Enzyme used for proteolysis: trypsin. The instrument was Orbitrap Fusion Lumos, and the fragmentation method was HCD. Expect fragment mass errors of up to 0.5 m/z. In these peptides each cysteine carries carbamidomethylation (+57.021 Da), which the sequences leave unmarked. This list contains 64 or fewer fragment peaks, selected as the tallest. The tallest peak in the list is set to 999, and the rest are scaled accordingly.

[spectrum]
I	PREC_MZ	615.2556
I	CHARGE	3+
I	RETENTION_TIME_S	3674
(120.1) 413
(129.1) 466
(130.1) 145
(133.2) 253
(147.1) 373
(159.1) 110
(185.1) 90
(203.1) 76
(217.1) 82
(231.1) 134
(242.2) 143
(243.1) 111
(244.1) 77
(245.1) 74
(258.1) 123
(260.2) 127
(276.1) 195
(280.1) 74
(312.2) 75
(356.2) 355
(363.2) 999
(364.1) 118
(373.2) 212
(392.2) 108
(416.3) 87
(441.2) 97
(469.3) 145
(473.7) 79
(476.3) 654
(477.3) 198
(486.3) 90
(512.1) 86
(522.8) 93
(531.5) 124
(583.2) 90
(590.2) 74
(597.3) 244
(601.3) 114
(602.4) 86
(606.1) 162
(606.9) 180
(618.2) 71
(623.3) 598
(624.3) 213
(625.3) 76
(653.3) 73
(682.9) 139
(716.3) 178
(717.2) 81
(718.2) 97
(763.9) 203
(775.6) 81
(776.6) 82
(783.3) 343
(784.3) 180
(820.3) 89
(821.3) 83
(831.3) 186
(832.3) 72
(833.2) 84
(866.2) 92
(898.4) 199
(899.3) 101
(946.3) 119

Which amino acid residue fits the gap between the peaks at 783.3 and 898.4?
They sit 115.1 apart, and that matches aspartate (D) (residue mass 115.0).

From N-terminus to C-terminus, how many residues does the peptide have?
Number of residues: 15.

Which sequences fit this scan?
LKDEDDDDDCFISEK (0.99)

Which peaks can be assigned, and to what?
120.1,immonium F
129.1,y1-H2O
147.1,y1
242.2,b2
258.1,y2-H2O
276.1,y2
312.2,y5(2+)
363.2,y3
364.1,y3 13C
392.2,y6(2+)
416.3,b7(2+)
473.7,b8(2+)
476.3,y4
477.3,y4 13C
486.3,b4
531.5,b9(2+)
583.2,b5-H2O
601.3,b5
623.3,y5
624.3,y5 13C
716.3,b6
717.2,b6 13C
783.3,y6
784.3,y6 13C
831.3,b7
832.3,b7 13C
898.4,y7
899.3,y7 13C
946.3,b8